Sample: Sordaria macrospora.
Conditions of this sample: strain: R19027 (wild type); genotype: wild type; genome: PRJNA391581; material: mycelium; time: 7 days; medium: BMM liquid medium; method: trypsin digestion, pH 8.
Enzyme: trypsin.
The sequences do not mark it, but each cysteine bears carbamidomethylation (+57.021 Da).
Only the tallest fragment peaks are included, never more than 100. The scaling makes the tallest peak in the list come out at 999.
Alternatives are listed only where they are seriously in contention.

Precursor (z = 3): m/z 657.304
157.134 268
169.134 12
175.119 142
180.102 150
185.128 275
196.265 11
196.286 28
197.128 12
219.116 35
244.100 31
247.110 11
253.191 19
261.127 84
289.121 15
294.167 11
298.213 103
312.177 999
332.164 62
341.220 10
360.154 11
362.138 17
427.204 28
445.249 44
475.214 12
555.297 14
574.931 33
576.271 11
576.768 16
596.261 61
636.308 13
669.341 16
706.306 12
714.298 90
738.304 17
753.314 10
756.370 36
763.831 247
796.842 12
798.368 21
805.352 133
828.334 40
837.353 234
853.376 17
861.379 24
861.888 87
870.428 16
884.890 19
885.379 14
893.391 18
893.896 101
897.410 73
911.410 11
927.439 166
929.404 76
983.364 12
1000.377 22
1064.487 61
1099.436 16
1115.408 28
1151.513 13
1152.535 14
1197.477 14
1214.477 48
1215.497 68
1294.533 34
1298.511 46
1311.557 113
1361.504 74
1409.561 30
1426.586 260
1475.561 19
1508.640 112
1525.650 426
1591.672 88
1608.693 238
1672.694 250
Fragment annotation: 157.134 (a2); 175.119 (y1); 185.128 (b2); 219.116 (internal-M(ox)V-CO); 247.110 (internal-M(ox)V); 261.127 (internal-IM(ox)); 294.167 (y2-H2O); 298.213 (b3); 312.177 (y2); 332.164 (internal-AIM(ox)); 362.138 (internal-M(ox)VD); 427.204 (y3); 445.249 (b4); 555.297 (y4); 576.271 (y10++); 669.341 (y5); 756.370 (y6); 763.831 (b14-NH3++); 828.334 (y14-NH3++); 893.391 (y15++); 927.439 (y8); 1064.487 (y9); 1294.533 (y11-NH3); 1311.557 (y11); 1409.561 (y12-NH3); 1426.586 (y12); 1508.640 (y13-NH3); 1525.650 (y13); 1608.693 (y14-CH4SO); 1672.694 (y14)
Shortlist:
* LAIM(ox)VDCSHGNSNKDHR (prob. 99%)
Modified residues: oxidation on M4
Cleavages seen: 14 of 16
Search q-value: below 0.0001
Order not fixed by the main ion series: L1-A2, G10-N11